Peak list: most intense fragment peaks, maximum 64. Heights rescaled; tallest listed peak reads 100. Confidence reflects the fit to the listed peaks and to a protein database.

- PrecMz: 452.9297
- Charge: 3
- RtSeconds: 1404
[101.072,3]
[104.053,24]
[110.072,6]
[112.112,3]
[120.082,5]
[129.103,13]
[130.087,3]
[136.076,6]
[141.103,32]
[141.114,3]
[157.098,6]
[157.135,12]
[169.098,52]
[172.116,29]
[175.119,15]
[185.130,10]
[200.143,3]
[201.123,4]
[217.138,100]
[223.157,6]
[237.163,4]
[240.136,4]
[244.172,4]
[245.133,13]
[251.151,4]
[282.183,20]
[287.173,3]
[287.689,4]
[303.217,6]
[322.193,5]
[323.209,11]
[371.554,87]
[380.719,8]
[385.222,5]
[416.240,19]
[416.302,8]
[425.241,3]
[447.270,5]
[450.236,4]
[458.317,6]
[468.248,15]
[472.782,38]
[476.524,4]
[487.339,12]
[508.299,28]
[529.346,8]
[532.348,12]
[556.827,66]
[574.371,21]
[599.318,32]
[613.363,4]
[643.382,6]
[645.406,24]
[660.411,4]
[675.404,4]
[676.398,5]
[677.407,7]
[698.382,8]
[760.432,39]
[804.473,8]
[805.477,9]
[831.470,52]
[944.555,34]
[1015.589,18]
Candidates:
1. MLPALADASALKR (near certain, 99%)
Elemental formula: C59H105N17O17S
Precursor error: +5.7 ppm
Intensity explained: 77%
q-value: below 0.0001
Protein match: 3-isopropylmalate dehydrogenase (leuB, A0A8S0W8A3)
Identified fragments: 217.138 = a2+ | 371.554 = y11+++ | 556.827 = y11++ | 831.470 = y8+ | 169.098 = internal-PA | 760.432 = y7+ | 472.782 = y9++ | 944.555 = y9+ | 141.103 = internal-PA-CO | 508.299 = y10++ | 104.053 = immonium M | 645.406 = y6+ | 574.371 = y5+ | 282.183 = internal-LPA | 416.240 = y8++ | 1015.589 = y10+ | 468.248 = internal-PALAD | 175.119 = y1+ | 245.133 = b2+ | 157.135 = internal-AL-CO | 487.339 = y4+ | 323.209 = y6++ | 185.130 = internal-AL | 380.719 = y7++ | 416.302 = y3+ | 303.217 = y2+ | 287.689 = y5++ | 244.172 = y4++ | 613.363 = y12++ | 200.143 = y3-NH3++

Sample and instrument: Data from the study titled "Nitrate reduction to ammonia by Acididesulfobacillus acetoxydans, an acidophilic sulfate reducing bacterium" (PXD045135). Origin (species): Acididesulfobacillus acetoxydans. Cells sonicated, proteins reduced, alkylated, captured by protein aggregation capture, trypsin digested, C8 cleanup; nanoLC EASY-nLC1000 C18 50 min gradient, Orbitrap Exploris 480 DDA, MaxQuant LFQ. Sample conditions: strain: DSM 29876; material: cells; medium: anoxic basal medium with glycerol and yeast extract; time: mid-exponential phase; treatment: nitrate as electron acceptor (20 mM nitrate). The enzyme used for digestion was trypsin. Tandem mass spectra were obtained on Orbitrap Exploris 480 by means of HCD fragmentation.